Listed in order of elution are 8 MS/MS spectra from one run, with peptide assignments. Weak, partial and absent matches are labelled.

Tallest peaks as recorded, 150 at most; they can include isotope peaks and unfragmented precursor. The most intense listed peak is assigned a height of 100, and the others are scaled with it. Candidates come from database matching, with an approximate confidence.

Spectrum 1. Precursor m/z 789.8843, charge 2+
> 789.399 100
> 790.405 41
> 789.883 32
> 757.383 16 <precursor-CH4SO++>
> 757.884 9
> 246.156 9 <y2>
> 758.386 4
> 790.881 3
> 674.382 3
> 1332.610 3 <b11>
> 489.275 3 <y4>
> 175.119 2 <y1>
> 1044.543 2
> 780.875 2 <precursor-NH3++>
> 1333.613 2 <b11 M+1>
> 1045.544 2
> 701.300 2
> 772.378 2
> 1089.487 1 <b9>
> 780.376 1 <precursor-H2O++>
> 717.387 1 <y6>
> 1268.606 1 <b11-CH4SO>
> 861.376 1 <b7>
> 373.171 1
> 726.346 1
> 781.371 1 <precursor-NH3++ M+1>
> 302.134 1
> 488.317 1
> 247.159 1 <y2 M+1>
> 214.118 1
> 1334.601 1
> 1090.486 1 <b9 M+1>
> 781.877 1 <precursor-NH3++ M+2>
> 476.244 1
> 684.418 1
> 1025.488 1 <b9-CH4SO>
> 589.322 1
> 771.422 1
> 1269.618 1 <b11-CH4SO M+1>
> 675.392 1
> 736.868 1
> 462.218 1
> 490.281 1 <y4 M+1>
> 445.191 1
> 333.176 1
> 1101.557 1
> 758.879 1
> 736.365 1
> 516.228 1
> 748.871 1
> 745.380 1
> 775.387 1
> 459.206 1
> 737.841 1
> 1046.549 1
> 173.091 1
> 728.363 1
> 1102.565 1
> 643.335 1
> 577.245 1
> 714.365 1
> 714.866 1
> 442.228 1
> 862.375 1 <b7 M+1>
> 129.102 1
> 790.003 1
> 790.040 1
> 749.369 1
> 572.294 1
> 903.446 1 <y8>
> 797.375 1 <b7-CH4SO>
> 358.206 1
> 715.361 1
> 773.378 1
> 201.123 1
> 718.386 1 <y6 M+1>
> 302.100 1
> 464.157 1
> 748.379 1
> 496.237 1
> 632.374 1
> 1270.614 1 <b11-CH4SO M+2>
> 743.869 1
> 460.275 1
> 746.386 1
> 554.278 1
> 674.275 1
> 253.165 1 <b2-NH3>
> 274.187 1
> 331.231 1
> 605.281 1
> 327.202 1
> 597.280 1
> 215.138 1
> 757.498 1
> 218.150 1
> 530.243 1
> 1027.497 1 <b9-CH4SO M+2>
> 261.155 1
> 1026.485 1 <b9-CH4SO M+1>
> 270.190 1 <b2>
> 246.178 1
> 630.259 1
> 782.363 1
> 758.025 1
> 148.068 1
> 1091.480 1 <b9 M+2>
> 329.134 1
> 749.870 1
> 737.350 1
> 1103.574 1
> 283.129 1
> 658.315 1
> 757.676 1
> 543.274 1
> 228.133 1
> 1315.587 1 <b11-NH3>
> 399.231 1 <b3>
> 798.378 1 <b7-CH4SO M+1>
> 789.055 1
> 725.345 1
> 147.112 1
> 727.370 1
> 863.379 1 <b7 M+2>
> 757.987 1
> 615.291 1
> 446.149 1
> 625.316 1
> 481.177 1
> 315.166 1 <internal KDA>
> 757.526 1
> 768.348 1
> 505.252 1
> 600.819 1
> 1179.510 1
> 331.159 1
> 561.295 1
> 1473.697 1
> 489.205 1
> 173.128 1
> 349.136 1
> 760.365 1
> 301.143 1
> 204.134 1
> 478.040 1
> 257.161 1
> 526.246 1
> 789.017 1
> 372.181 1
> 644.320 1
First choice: LREM[Oxidation]EADLDKDAR picked at isotope +1
Assignment confidence: 99%
Chemical formula: C63H108N20O25S; Share of listed intensity explained: 18%

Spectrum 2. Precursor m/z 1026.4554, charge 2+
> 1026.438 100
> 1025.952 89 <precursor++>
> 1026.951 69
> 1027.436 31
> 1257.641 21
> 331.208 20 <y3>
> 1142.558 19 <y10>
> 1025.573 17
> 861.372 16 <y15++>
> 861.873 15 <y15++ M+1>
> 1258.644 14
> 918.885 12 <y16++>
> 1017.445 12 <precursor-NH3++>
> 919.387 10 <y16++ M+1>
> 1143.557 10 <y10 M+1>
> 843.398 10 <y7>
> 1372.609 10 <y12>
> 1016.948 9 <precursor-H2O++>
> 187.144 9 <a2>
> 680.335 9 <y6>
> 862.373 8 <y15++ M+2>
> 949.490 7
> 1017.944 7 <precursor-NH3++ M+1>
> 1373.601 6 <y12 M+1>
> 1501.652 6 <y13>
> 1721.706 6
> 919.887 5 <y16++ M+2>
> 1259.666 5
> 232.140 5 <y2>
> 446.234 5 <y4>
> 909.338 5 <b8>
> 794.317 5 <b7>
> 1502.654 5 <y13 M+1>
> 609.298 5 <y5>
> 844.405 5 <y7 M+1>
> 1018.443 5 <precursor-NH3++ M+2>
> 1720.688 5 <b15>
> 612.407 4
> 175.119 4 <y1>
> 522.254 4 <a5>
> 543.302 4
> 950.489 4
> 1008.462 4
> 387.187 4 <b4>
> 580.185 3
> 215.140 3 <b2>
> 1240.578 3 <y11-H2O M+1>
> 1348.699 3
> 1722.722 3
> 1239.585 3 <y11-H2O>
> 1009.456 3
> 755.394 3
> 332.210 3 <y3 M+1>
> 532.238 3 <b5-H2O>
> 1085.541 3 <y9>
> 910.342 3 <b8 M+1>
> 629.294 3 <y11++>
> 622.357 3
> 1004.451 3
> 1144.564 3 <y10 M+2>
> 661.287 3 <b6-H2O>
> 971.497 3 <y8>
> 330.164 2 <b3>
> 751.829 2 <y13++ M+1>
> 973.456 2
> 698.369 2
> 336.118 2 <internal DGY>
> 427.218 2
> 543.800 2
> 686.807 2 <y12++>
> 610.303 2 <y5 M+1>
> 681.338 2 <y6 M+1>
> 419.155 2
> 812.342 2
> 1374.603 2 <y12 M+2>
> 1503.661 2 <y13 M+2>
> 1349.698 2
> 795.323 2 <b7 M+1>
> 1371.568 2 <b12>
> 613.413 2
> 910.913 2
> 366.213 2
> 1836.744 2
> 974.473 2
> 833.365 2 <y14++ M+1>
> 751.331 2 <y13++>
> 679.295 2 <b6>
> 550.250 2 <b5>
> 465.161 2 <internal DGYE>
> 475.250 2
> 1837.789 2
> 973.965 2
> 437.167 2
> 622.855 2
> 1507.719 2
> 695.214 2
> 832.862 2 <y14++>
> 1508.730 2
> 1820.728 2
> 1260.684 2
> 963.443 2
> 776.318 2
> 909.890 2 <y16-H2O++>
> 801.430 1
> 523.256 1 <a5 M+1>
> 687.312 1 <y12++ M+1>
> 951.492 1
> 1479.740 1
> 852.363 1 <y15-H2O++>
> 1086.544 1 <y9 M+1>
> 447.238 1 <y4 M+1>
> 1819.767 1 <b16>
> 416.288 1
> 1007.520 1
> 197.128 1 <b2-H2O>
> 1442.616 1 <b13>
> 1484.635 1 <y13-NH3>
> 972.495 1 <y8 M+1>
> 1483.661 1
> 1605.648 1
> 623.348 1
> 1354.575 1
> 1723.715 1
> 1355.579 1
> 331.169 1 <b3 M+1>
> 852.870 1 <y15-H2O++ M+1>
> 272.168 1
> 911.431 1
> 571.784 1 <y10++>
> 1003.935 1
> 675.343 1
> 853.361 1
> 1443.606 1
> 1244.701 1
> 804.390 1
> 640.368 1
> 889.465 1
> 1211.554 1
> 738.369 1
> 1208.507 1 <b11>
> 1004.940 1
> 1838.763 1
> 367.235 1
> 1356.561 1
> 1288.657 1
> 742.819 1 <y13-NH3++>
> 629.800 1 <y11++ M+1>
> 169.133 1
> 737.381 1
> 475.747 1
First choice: TIDGYEDN[Deamidated]GNKYAYDVGR picked at isotope +1
Assignment confidence: 90%
Chemical formula: C88H127N23O34; Share of listed intensity explained: 53%

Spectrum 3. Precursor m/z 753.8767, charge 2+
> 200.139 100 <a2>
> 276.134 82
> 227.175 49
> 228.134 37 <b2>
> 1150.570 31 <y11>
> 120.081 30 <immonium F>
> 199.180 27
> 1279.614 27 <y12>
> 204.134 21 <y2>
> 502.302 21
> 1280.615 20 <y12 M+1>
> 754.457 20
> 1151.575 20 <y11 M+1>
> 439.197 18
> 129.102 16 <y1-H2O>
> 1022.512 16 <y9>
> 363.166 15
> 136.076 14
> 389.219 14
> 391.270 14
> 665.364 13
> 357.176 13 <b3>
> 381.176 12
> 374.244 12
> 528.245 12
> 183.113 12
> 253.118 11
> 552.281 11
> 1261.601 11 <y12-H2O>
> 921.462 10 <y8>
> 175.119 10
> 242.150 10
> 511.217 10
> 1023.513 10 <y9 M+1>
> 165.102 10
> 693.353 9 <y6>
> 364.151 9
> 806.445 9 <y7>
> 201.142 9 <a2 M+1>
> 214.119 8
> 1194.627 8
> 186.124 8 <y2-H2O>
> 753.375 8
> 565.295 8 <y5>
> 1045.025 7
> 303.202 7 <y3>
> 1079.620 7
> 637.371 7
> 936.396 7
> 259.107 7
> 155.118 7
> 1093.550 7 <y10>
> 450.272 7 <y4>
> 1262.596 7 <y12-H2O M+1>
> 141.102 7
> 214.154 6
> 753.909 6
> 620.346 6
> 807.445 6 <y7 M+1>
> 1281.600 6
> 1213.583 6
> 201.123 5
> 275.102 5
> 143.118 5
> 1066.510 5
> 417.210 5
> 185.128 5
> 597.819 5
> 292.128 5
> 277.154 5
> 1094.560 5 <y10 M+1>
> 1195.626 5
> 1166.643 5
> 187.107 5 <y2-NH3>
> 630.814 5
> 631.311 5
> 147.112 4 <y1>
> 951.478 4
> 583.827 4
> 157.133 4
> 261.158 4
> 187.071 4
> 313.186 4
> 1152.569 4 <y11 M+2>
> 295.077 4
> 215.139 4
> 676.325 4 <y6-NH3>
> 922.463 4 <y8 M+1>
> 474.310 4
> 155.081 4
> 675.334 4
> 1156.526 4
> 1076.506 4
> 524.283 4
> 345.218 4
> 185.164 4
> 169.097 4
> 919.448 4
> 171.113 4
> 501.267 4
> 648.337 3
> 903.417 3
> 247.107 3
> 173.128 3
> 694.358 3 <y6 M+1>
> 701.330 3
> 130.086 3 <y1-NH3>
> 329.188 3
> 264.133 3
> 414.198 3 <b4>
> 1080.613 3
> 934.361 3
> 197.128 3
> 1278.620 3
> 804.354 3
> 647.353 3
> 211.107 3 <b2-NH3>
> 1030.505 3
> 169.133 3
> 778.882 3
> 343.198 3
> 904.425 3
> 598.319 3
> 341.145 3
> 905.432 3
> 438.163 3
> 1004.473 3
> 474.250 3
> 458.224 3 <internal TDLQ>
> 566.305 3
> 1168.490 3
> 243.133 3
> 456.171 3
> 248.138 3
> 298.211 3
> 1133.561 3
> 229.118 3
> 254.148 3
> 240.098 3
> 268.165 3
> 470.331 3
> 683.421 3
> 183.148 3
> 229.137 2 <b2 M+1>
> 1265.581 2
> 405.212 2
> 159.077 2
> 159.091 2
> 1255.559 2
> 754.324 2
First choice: NIQ[Deamidated]GATDLQDFVGK
Assignment confidence: 99%
Chemical formula: C65H103N17O24; Share of listed intensity explained: 38%

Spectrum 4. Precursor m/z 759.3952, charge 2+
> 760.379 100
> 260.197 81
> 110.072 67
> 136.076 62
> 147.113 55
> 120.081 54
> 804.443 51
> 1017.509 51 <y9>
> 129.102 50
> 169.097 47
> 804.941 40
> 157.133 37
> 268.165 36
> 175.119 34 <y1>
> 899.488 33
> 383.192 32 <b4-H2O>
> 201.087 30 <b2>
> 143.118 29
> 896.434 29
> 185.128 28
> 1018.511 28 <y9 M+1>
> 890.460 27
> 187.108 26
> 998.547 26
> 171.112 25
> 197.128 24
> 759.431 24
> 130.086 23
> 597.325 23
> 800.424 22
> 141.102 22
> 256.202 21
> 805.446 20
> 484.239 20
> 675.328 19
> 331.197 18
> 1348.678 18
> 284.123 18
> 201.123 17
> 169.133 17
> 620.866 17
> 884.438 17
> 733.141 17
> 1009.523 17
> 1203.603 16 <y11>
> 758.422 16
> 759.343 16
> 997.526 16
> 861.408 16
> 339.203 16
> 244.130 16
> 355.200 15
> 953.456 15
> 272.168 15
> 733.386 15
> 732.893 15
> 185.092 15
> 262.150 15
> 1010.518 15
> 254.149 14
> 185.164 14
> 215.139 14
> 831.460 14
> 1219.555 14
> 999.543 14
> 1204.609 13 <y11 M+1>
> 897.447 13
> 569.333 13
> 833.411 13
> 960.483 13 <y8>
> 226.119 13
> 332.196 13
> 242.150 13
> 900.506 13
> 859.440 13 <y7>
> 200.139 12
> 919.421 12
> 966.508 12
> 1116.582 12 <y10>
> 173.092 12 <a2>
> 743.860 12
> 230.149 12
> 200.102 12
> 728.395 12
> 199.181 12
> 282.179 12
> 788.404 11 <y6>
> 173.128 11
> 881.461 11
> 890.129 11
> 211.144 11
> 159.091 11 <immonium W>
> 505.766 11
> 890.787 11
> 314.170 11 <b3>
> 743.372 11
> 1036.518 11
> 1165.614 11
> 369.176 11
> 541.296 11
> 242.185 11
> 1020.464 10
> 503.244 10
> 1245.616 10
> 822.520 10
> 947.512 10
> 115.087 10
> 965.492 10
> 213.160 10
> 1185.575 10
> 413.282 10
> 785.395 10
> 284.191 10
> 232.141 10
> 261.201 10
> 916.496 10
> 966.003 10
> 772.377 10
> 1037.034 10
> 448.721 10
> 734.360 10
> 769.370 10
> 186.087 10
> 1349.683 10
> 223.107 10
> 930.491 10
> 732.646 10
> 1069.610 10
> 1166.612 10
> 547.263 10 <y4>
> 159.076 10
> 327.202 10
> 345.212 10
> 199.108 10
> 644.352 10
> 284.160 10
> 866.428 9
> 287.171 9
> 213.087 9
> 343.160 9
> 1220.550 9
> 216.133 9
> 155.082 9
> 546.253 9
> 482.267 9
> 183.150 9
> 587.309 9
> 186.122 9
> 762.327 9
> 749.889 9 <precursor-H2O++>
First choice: AELSVGTAIQEGWR picked at isotope +1
Assignment confidence: 90%
Chemical formula: C66H105N19O22; Share of listed intensity explained: 11%

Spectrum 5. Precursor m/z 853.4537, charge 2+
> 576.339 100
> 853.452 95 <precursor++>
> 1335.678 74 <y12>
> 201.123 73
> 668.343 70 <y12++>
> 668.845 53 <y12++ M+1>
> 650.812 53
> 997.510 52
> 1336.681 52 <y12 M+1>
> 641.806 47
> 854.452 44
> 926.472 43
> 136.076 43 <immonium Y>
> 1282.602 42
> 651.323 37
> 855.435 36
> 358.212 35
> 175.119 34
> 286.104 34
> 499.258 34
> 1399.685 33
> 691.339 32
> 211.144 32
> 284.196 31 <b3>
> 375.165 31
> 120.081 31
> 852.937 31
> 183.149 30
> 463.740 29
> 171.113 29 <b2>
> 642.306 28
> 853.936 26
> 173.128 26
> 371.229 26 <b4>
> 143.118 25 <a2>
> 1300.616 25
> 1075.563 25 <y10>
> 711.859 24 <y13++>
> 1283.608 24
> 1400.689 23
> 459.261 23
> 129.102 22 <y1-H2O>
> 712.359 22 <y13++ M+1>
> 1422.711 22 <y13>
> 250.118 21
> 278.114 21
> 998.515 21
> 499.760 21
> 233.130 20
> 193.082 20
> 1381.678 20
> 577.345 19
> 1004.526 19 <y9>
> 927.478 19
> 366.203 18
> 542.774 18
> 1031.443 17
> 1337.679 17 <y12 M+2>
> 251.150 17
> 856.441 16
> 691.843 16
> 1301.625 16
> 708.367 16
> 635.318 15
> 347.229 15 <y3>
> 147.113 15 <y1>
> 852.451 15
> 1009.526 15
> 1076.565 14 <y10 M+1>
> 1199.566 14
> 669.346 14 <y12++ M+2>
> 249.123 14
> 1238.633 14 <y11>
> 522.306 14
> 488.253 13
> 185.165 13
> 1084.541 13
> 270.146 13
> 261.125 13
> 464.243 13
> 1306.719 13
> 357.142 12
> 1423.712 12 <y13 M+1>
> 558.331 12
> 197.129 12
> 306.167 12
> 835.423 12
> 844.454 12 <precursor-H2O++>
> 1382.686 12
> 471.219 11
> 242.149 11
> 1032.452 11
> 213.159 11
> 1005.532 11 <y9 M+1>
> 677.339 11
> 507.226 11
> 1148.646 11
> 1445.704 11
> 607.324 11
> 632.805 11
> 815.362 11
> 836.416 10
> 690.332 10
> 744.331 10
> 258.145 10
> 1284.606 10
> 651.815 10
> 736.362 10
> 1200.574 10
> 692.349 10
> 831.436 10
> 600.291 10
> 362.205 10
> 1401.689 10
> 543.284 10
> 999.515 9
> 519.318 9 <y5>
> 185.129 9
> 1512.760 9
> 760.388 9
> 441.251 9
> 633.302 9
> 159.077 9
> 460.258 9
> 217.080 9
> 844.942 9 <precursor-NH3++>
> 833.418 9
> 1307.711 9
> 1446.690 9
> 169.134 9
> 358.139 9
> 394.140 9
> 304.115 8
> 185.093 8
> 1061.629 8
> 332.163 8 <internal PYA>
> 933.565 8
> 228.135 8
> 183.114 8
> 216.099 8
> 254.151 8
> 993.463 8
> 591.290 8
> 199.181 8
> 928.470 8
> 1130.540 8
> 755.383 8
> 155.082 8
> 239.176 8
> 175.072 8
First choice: GLLSPYANEELTASLK
Assignment confidence: 99%
Chemical formula: C76H124N18O26; Share of listed intensity explained: 26%

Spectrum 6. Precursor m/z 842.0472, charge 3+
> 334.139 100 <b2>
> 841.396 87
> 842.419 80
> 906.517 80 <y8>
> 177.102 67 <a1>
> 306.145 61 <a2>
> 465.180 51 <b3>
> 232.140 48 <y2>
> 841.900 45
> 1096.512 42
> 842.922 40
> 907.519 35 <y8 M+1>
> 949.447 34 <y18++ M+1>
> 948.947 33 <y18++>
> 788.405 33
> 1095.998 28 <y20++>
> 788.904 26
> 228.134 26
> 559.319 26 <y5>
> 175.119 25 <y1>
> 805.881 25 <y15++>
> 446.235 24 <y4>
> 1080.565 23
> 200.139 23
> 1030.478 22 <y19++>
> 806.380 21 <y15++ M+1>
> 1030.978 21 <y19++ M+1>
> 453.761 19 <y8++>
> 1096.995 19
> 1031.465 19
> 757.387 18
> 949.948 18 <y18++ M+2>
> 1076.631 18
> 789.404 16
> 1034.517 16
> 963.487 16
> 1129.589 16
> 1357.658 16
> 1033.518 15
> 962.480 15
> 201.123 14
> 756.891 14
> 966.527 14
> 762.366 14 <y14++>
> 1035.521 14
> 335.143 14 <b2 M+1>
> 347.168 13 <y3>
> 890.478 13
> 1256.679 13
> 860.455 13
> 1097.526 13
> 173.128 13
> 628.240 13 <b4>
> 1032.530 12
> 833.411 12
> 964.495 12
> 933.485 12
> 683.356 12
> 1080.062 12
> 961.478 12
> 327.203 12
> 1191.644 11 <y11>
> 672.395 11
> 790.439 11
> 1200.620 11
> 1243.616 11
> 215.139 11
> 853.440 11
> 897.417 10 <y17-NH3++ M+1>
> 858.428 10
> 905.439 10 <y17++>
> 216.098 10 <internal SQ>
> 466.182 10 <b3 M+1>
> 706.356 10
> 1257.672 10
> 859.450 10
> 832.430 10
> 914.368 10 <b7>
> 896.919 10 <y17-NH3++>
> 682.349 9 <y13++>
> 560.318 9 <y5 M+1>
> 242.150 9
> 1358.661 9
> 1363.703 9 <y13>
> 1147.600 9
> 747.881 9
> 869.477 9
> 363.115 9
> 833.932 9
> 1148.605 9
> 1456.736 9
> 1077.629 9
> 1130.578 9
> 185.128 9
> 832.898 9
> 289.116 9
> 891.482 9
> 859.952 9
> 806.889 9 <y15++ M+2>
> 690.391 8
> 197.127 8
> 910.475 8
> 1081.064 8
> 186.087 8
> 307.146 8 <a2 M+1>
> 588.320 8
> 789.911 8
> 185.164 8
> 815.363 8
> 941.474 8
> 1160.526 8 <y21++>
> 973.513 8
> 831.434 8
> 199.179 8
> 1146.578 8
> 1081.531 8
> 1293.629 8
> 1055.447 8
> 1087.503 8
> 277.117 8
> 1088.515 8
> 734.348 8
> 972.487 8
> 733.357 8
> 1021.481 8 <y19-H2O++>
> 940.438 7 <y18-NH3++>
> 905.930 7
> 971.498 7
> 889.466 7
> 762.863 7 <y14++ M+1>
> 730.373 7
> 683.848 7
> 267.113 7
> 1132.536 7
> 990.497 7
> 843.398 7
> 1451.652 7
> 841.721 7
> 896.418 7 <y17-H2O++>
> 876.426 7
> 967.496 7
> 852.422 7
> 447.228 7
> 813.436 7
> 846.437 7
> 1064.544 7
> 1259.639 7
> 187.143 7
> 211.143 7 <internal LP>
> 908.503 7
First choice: [Carbamidomethyl]-FEMYSQASC[Carbamidomethyl]GDDGLPHLIVDGR
Assignment confidence: 85%
Chemical formula: C107H162N30O37S2; Share of listed intensity explained: 40%

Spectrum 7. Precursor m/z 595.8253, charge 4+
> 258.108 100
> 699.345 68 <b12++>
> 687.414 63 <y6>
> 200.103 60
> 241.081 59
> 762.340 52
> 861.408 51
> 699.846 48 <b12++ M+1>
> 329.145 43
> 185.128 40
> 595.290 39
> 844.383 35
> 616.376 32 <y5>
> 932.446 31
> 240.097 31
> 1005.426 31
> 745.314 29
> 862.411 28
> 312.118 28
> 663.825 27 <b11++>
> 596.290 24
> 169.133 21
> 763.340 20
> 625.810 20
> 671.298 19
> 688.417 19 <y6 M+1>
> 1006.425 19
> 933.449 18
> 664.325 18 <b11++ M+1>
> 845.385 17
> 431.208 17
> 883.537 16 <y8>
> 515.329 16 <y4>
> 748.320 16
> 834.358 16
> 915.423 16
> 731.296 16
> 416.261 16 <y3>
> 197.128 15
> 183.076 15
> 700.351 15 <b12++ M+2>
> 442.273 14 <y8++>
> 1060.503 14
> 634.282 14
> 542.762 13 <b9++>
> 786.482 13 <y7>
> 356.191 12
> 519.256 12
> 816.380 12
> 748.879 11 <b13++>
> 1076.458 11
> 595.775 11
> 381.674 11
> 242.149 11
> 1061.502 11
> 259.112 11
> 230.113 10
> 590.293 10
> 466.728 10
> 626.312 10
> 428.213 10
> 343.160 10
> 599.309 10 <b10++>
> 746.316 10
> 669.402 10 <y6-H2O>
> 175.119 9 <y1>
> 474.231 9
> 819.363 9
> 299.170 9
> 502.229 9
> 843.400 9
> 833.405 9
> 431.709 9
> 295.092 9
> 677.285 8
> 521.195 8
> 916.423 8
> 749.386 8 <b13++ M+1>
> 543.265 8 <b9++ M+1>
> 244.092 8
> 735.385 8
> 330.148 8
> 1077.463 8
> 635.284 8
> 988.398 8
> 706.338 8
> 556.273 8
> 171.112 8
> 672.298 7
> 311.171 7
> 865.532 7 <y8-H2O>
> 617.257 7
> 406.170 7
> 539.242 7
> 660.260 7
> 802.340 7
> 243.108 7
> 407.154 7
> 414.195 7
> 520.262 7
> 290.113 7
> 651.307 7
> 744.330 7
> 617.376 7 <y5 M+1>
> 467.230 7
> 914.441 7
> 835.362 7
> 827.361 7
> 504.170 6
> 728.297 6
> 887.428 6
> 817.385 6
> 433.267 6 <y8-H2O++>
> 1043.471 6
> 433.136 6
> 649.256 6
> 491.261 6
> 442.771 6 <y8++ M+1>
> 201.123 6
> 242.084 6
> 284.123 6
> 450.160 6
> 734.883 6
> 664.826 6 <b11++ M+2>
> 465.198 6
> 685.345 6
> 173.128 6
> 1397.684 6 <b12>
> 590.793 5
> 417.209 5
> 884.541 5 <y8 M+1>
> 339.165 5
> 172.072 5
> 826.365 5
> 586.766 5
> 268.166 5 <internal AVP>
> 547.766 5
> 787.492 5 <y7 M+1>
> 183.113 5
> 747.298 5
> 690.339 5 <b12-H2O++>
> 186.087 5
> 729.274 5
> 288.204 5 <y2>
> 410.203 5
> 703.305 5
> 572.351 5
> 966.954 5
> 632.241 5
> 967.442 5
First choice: FPQFDAIHQLEAVPVATVQLR picked at isotope +1
Assignment confidence: 99%
Chemical formula: C110H171N29O30; Share of listed intensity explained: 24%

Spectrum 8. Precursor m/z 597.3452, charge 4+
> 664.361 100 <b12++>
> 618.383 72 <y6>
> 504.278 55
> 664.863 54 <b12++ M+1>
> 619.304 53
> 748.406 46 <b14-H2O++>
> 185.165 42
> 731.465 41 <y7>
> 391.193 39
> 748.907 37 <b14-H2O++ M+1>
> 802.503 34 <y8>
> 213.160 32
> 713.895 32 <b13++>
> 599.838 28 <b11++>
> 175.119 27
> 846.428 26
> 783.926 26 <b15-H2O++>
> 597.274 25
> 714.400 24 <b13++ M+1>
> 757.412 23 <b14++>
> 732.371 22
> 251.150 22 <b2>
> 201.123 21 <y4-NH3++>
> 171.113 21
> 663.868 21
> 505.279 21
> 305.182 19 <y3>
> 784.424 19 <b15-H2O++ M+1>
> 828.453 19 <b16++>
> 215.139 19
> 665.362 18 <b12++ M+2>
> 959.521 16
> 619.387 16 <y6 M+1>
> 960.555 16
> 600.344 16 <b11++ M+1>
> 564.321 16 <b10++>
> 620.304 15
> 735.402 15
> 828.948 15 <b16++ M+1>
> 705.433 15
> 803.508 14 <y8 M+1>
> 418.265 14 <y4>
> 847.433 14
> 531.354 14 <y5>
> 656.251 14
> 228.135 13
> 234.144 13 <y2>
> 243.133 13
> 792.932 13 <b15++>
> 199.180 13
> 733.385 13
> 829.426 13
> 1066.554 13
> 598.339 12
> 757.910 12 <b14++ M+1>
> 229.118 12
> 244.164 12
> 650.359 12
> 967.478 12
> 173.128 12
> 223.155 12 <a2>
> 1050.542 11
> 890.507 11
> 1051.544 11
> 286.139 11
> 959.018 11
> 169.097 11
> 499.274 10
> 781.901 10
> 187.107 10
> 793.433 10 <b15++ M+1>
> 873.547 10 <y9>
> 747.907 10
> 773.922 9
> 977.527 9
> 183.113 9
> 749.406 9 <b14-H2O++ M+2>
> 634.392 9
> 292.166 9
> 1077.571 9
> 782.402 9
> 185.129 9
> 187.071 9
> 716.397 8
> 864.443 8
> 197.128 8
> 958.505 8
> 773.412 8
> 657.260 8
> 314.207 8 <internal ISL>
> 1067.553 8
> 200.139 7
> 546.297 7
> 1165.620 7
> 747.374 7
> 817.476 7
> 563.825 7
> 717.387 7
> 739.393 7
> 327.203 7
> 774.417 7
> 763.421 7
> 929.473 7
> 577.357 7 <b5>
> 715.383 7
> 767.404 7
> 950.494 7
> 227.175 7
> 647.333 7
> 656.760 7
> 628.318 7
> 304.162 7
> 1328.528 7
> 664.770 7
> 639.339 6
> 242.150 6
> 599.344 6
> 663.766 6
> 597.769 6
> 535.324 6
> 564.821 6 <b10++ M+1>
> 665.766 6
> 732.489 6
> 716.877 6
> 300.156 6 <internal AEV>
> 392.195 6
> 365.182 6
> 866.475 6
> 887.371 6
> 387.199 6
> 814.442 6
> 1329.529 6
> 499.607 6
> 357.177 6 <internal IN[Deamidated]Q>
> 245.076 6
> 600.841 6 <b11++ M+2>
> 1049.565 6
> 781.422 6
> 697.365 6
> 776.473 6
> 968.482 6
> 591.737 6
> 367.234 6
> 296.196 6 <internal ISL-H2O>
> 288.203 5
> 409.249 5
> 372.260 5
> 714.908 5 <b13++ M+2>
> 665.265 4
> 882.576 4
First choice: HLLGRPPIN[Deamidated]QAEVSAAISLIASK
Assignment confidence: 60%
Not ruled out: HLLGRPPINQ[Deamidated]AEVSAAISLIASK (25%)

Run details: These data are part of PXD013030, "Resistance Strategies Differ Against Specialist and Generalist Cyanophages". Recorded for this sample: organism: Synechococcus; treatment: cyanophage infection. Proteolysis was carried out with trypsin. The spectra come from Q Exactive, and fragmentation was by HCD.